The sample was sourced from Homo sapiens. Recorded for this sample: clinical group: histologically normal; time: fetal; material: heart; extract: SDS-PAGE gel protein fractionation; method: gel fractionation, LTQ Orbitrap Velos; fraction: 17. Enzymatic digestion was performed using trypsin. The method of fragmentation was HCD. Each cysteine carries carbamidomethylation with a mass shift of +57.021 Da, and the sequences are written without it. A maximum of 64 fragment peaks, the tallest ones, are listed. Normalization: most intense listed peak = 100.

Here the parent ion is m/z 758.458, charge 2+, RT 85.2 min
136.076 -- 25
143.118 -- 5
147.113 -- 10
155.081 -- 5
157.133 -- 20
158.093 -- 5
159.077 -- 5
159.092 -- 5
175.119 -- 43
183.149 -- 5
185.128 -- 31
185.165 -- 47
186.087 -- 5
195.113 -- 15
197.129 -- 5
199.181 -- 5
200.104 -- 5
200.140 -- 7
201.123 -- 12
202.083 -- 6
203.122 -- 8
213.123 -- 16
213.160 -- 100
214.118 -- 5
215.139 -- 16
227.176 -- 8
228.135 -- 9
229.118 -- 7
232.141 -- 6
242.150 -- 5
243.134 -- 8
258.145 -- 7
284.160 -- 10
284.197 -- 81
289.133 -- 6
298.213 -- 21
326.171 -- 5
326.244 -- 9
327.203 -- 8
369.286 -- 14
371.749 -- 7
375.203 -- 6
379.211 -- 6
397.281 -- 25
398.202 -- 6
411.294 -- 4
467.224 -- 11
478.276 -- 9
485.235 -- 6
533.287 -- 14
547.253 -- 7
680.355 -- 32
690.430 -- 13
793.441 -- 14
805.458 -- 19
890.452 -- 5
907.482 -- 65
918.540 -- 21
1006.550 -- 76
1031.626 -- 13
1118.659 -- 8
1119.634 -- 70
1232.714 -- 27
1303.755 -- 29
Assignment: VLAILVNIFGGIMR
P(correct): 0.99
Other contenders: none close
Share of listed intensity explained: 71%
Precursor neutral mass: 1514.901 Da
Stretches of unproven order: V1-L2, G10-M13
Ion assignments: 175.119: y1 | 533.287: y5 | 680.355: y6 | 793.441: y7 | 907.482: y8 | 1006.550: y9 | 1119.634: y10 | 1232.714: y11 | 1303.755: y12 | 213.160: b2 | 284.197: b3 | 397.281: b4 | 158.093: y1-NH3 | 289.133: y2-NH3 | 890.452: y8-NH3 | 185.165: a2 | 369.286: a4 | 157.133: internal LA-CO | 185.128: internal LA | 199.181: internal IL-CO | 200.140: internal NI-CO | 214.118: internal VN | 227.176: internal IL | 228.135: internal NI | 298.213: internal LAI | 326.244: internal ILV | 327.203: internal LVN | 375.203: internal NIF | 411.294: internal LAIL